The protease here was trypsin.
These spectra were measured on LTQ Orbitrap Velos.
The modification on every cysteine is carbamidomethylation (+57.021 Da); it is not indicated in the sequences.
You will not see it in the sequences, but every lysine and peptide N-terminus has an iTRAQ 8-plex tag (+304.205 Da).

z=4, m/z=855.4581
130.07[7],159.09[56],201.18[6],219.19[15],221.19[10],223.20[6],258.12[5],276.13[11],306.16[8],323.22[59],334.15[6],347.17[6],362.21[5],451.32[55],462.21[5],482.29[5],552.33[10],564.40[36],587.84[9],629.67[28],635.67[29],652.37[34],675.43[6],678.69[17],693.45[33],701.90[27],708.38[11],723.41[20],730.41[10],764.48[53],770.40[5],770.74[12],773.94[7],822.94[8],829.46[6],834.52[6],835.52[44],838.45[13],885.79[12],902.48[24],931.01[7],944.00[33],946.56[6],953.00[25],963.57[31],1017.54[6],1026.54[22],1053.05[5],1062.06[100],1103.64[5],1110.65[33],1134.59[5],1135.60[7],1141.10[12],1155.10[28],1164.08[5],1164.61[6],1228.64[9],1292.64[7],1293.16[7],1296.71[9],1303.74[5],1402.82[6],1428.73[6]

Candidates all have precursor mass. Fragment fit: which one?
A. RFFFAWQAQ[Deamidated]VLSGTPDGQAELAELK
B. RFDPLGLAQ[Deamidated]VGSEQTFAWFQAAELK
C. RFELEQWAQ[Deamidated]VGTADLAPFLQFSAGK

Answer: B
How many b and y ions match? 4 for A, 25 for B and 1 for C.

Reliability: 0.99
Annotated peaks: b17++ at 1062.06 | immonium W at 159.09 | y1+ at 451.32 | y4+ at 764.48 | y5+ at 835.52 | y2+ at 564.40 | b9++ at 652.37 | b15-H2O++ at 944.00 | y3+ at 693.45 | y7+ at 1110.65 | y6+ at 963.57 | b18++ at 1155.10 | b10++ at 701.90 | b15++ at 953.00 | b14++ at 902.48 | b16++ at 1026.54 | b3+ at 723.41 | b13++ at 838.45 | int(FQ) at 276.13 | b7++ at 552.33 | b11++ at 730.41 | y8+ at 1296.71 | b19++ at 1228.64 | b8++ at 587.84 | int(WF-CO) at 306.16 | int(FQA) at 347.17 | b16-H2O++ at 1017.54 | y3-H2O+ at 675.43 | y6-NH3+ at 946.56 | int(WF) at 334.15 | int(WFQ) at 462.21 | b17-H2O++ at 1053.05 | b9+ at 1303.74 | int(AW) at 258.12 | b7+ at 1103.64 | b3++ at 362.21 | y6++ at 482.29